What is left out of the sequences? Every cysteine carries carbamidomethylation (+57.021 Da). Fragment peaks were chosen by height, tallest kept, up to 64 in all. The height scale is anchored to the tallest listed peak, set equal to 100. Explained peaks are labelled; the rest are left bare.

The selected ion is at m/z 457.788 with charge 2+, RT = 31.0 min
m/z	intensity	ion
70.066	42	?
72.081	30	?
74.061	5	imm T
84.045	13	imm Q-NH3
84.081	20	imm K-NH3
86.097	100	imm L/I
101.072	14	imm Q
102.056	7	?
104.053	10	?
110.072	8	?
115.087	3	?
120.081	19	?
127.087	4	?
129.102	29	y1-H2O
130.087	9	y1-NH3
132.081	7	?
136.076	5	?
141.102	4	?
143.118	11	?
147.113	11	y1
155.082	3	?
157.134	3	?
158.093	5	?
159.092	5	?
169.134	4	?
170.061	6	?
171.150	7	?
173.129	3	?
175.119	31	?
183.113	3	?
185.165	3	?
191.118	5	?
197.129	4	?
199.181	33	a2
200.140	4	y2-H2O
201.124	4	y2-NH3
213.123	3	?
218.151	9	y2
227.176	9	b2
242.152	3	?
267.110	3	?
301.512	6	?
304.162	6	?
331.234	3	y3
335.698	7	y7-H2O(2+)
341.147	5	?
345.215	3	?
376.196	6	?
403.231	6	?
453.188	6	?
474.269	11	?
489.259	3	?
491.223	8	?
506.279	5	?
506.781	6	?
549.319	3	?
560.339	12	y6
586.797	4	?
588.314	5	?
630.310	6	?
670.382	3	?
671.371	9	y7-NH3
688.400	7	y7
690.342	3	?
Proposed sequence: LLQGTALAK [99%]
Modifications: none | Molecular formula: C41H75N11O12 | Theoretical neutral mass: 913.5597 Da | Share of listed intensity explained: 47% | Backbone bonds with an ion: 5 of 8 | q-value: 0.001 | Order not fixed by the main ion series: G4-A6

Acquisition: The sample comes from Streptomyces peucetius subsp. caesius. Protease used: trypsin. Acquired on Q Exactive HF with HCD.